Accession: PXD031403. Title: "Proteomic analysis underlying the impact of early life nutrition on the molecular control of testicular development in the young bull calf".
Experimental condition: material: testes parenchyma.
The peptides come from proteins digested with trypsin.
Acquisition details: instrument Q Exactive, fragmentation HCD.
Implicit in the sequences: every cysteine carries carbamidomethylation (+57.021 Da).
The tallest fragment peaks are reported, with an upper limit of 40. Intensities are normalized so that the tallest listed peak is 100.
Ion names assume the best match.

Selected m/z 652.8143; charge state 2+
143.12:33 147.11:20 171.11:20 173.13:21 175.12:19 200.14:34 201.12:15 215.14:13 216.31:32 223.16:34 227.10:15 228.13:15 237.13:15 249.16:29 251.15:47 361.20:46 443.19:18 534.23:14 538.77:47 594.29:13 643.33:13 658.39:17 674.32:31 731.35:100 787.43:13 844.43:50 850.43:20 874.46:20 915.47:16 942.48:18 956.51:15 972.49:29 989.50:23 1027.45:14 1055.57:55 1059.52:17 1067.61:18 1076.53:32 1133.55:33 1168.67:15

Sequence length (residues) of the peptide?
Length: 13 residues.

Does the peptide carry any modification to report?
None.

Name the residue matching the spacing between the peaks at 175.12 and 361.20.
gap=186.08; residue=tryptophan (W); residue mass=186.08

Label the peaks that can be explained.
175.12 y1 +R | 361.20 y2 +W | 674.32 y5 +PTD | 731.35 y6 +G | 844.43 y7 +L | 915.47 y8 +A | 972.49 y9 +G | 1059.52 y10 +S | 443.19 b6-H2O

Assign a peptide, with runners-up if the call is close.
TGSSGALGPTDWR
Estimated confidence: near certain, 99%
Lower-ranked matches: none close

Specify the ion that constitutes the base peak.
The signal at m/z 731.35 corresponds to y6, namely the last 6 residues (GPTDWR), charge 1+.

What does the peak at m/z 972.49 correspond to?
The peak at m/z 972.49 is assigned to y9, which represents the last 9 residues (GALGPTDWR), charge 1+.

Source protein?
Protein phosphatase 1 regulatory subunit (PPP1R12C, A0A3Q1LWP2), residues 425 to 437.

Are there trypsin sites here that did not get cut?
None were missed.